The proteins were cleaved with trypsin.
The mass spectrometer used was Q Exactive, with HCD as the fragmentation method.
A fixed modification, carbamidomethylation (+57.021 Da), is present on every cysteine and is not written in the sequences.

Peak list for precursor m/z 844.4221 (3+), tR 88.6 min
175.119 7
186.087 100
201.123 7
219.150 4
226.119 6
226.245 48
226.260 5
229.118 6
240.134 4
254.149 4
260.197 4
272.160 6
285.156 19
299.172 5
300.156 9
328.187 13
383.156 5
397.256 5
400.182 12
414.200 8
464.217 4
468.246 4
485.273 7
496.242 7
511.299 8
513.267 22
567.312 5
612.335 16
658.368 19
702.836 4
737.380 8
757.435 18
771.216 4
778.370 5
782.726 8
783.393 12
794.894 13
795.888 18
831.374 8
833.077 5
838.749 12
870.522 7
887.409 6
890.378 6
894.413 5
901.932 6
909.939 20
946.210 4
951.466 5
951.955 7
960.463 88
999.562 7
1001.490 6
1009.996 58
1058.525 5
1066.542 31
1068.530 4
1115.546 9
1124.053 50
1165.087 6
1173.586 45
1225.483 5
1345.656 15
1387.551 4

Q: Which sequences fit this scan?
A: GQVDLVTETDKGCEELVFNHLK
Confidence: high
Other possibilities: none

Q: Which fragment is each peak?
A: 186.087 b2 | 960.463 y16++ | 1009.996 y17++ | 1124.053 y19++ | 1173.586 y20++ | 1066.542 y18++ | 513.267 b5 | 909.939 y15++ | 658.368 y5 | 285.156 b3 | 757.435 y6 | 612.335 b6 | 1345.656 y11 | 794.894 y13++ | 328.187 VDL internal | 838.749 parent-NH3+++ | 400.182 b4 | 1115.546 y19-NH3++ | 831.374 b15++ | 737.380 y12++ | 511.299 y4 | 782.726 y20+++ | 951.955 y16-NH3++ | 201.123 VT internal | 999.562 y8 | 485.273 a5 | 870.522 y7 | 496.242 b5-NH3 | 1001.490 y17-NH3++ | 229.118 DL internal | 397.256 y3 | 383.156 b4-NH3 | 951.466 y16-H2O++ | 260.197 y2